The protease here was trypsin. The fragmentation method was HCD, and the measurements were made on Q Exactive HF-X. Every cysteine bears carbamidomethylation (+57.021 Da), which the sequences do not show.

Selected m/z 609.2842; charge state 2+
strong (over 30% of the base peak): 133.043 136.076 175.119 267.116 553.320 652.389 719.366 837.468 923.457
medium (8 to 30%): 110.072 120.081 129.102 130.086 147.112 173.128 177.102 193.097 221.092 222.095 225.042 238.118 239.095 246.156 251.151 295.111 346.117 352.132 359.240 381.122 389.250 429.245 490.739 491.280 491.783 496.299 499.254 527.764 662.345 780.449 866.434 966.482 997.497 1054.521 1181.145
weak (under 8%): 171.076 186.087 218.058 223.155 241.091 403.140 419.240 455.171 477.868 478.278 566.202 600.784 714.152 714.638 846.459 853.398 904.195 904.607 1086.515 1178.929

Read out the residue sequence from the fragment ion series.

Neutral mass 1216.554 Da (precursor m/z 609.2842, 2+).

From the C-terminus, the y series, with water plus one proton (19.018) as its origin:
y1 147.112: +128.094 = K
y? 389.250: +242.138 = a gap (could be E + L/I, or K + N, in either order)
y? 662.345: +273.095 = a gap (could be C(+57.02) + L/I, or S + W, in either order)
y? 719.366: +57.021 = G
y? 866.434: +147.068 = F
y? 923.457: +57.023 = G
y? 1086.515: +163.058 = Y
Going from the last y ion to the whole peptide (MH+): 131.05 = M

b series (read from the N-terminus; start 1.007, a proton):
b2 295.111: +294.104 = a gap (could be F + M(+15.99), or M + Y, in either order)
b3 352.132: +57.021 = G

These steps get as far as MYGFG{273.095}{242.138}K, leaving the gaps open.

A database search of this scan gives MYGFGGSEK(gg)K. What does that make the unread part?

273.095: GSE, 273.096 by calculation
242.138: K(gg), 242.138 by calculation
Its calculated mass is 1216.555 Da, and the precursor gives 1216.554.

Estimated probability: 99%
Fragment matches: immonium F = 120.081; y1-H2O = 129.102; y1-NH3 = 130.086; immonium Y = 136.076; y1 = 147.112; a2 = 267.116; b2 = 295.111; b3 = 352.132; y2 = 389.250; y5 = 662.345; y6 = 719.366; y7 = 866.434; y8 = 923.457; y9 = 1086.515